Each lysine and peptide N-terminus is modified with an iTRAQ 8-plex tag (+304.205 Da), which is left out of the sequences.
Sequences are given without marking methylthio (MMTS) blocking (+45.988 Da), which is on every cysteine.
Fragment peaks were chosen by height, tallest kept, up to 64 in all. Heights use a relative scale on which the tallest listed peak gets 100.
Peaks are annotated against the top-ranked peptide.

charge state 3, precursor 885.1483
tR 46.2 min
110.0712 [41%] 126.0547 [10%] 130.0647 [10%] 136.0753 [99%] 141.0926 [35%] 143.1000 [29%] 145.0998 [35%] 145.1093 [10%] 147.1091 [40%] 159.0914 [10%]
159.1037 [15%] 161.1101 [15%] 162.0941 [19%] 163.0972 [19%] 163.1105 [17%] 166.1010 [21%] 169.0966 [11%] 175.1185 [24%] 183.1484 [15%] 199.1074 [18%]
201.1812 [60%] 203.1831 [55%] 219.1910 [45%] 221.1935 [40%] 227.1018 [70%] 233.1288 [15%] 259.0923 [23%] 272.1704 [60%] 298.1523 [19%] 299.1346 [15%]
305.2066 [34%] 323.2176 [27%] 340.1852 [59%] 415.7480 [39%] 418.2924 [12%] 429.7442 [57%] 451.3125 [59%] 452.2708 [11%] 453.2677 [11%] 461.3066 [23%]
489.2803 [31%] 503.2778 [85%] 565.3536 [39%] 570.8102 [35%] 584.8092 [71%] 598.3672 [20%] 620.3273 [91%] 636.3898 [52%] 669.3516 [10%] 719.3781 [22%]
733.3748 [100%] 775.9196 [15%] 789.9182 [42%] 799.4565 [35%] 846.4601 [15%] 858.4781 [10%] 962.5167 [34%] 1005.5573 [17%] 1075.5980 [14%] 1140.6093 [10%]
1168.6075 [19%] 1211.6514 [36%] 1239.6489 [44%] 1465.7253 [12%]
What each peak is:
110.07	imm(H)
136.08	imm(Y)
169.10	internal AP
199.11	internal PE-CO
227.10	internal PE
340.19	internal PEL
429.74	b4²⁺
451.31	y1
453.27	internal PELL
461.31	b1
503.28	b5²⁺
565.35	y2
584.81	b6²⁺
598.37	b2
620.33	b7²⁺
636.39	y3
733.37	b9²⁺
789.92	b10²⁺
799.46	y4
846.46	b11²⁺
858.48	b4
962.52	y5
1005.56	b5
1075.60	y6
1140.61	a6
1168.61	b6
1211.65	a7
1239.65	b7
1465.73	b9
Suggested sequence: RHPYFYAPELLYYANK (very strong, 99%)
Modifications: only the fixed ones; Elemental formula: C114[13C]14H185N29[15N]2O30; Calculated monoisotopic mass: 2652.4314 Da; Precursor mass error: -3.1 ppm; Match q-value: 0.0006

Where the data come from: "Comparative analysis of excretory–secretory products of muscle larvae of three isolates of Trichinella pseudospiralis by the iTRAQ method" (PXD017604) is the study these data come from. The sample was taken from Trichinella pseudospiralis. Excretory-secretory products of muscle larvae from three geographic isolates of Trichinella pseudospiralis (Russia, USA, Australia) were compared by iTRAQ-based quantitative proteomics. Each isolate was labelled with two iTRAQ channels, and all six were pooled, so every run holds all isolates. Digestion protease: trypsin. Measured on Q Exactive.